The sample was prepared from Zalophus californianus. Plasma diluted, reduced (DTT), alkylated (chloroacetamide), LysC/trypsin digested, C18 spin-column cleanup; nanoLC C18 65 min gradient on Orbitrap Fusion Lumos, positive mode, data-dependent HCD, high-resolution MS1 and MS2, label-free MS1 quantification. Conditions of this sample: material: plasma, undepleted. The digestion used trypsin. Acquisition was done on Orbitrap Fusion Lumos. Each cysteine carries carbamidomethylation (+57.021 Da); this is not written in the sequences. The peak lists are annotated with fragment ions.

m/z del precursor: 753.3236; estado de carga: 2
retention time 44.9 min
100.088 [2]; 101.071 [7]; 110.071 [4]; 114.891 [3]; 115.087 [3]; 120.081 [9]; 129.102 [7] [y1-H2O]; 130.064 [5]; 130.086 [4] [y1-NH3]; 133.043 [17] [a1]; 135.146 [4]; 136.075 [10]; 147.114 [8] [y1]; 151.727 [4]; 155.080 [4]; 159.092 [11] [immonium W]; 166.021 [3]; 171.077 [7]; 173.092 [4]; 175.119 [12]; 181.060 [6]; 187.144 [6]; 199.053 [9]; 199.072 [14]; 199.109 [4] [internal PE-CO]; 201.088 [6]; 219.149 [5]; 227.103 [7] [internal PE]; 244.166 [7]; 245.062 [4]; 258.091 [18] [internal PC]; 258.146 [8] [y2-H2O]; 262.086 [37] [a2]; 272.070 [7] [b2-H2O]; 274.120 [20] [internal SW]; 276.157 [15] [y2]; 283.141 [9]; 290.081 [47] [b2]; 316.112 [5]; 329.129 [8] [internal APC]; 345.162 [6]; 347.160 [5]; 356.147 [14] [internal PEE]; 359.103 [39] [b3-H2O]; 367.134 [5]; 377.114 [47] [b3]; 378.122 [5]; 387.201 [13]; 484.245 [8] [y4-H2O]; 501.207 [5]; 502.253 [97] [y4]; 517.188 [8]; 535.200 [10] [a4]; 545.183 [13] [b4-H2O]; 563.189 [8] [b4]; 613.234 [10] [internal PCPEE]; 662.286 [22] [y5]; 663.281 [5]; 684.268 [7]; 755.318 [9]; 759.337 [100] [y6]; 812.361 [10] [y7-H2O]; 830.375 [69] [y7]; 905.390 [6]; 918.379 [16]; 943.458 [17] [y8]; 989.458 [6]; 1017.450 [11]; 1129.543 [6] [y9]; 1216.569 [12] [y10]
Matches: {"CESWIAPCPEEK": "99%"}
Mods: only the fixed ones; Theoretical neutral mass: 1504.6327 Da; Precursor mass error: -0.0 ppm; Intensity explained: 73%; Bonds covered: 9 of 11; Protein: Phosphatidylinositol-glycan-specific phospholipase D (GPLD1, A0A6J2DMD4); Location: 778-789; Species: Zalophus californianus; Order not shown by the fragments: C1-E2, P9-E10